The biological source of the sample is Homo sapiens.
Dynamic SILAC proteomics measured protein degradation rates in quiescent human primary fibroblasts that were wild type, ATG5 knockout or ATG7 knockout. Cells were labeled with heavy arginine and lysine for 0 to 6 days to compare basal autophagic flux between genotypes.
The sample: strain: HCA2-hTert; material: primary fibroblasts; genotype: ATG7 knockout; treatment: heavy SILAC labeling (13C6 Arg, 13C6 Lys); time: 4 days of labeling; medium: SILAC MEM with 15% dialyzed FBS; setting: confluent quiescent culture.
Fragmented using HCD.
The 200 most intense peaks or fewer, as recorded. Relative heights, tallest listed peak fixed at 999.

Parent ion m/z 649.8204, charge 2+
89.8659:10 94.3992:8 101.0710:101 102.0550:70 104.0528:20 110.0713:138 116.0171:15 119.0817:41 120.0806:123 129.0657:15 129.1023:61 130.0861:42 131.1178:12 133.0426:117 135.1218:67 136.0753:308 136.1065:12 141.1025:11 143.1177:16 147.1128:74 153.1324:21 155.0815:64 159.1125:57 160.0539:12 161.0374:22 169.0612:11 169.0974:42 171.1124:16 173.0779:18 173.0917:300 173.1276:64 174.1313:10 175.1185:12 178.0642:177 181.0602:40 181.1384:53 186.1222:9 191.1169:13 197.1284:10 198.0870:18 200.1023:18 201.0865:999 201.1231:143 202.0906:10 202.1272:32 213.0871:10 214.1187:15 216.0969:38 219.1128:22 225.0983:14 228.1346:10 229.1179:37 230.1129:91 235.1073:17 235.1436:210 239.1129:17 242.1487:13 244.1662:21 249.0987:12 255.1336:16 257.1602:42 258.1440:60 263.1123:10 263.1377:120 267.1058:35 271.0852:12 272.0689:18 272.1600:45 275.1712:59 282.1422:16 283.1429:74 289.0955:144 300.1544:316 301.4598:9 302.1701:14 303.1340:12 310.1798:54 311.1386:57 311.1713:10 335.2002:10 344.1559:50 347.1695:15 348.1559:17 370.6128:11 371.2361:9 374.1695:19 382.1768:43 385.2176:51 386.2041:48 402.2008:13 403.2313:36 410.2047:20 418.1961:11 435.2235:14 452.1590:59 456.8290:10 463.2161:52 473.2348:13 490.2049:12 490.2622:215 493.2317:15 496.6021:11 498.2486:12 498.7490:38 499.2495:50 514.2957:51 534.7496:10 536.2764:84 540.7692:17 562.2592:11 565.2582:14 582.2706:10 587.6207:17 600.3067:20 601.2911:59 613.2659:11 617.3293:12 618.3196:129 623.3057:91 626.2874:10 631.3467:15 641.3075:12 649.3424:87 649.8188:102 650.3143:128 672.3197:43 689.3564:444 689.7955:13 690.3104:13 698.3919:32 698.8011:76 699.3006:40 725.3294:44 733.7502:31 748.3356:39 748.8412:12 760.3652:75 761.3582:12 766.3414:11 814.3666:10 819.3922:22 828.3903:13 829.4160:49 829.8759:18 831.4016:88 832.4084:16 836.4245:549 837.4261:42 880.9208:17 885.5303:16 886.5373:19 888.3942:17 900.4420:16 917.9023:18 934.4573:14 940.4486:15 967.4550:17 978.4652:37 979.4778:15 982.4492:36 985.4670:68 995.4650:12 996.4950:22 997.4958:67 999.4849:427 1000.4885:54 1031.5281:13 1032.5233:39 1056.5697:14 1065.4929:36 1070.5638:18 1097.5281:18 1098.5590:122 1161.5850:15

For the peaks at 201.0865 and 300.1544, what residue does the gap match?
The spacing of 99.0679 matches valine (V), whose residue mass is 99.0684.

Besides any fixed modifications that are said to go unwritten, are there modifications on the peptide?
None to report.

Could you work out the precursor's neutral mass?
(m/z − 1.00728) × 2 = 1297.626 Da.

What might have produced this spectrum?
AEVYFAQSQQK
Chance of being right: 99%
Alternative assignments: -

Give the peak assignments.
y1 147.1128
y2 275.1712
y3 403.2313
y4 490.2622
y5 618.3196
y6 689.3564
y7 836.4245
y8 999.4849
y9 1098.5590
b2 201.0865
b3 300.1544
b4 463.2161
y1-H2O 129.1023
y1-NH3 130.0861
y2-H2O 257.1602
y2-NH3 258.1440
y3-H2O 385.2176
y3-NH3 386.2041
y4-NH3 473.2348
y5-H2O 600.3067
y5-NH3 601.2911
y7-NH3 819.3922
y7-NH3 2+ 410.2047
y8-NH3 982.4492
y9-H2O 2+ 540.7692
b3-H2O 282.1422
a2 173.0917
a3 272.1600
a4 435.2235
parent-NH3 2+ 641.3075
parent 2+ 649.8188
internal FA-CO 191.1169
internal QS-H2O 198.0870
internal AQ 200.1023
internal EV-CO 201.1231
internal QS 216.0969
internal FA 219.1128
internal EV 229.1179
internal VY-CO 235.1436
internal VY 263.1377
internal YF-CO 283.1429
internal YF 311.1386
internal QSQ 344.1559
internal FAQ 347.1695
internal YFA 382.1768
Imm-Q 101.0710
Imm-E 102.0550
Imm-F 120.0806
Imm-Y 136.0753
b2 isotope 202.0906
internal EV-CO isotope 202.1272
parent 2+ isotope 650.3143
y7 isotope 837.4261
y8 isotope 1000.4885

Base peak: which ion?
The peak at m/z 201.0865 belongs to b2, i.e. the first 2 residues (AE), charge 1+.

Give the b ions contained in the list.
b2, b3 and b4.